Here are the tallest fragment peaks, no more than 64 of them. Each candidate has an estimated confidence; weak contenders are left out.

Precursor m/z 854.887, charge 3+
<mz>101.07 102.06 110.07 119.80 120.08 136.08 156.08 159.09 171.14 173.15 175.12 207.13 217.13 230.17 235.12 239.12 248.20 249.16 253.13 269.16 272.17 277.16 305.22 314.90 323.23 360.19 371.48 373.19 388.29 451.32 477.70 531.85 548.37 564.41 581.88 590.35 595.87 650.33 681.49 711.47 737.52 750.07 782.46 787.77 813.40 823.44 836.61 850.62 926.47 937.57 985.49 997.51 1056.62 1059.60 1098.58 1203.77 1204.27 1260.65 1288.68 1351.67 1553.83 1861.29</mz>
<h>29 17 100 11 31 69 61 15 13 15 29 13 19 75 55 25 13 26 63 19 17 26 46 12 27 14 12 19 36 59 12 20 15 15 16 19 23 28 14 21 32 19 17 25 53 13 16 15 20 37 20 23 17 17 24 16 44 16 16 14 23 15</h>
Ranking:
#1 [+304.2071]-K[+304.2071]LLETK[+304.2071]PEFLK[+304.2071] [90%]
PTMs: a TMTpro tag on the N-terminus, a TMTpro tag on K1, a TMTpro tag on K6 and a TMTpro tag on K11; Elemental formula: C96[13C]28H208N18[15N]8O29; Monoisotopic mass: 2561.6303 Da; Explained intensity: 17%; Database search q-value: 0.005; Protein's organism: Mus musculus; Order not shown by the fragments: L3-K6, P7-E8
Matched peaks: 102.06: imm(E), 120.08: imm(F), 305.22: whole tag, 451.32: y1, 564.41: y2, 711.47: y3, 737.52: b1, 850.62: b2, 937.57: y5

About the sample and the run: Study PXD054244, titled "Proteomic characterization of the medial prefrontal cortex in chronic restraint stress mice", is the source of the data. Derived from Mus musculus. Sample conditions: material: medial prefrontal cortex. Protein digestion was performed with trypsin. These spectra were measured on Orbitrap Fusion Lumos.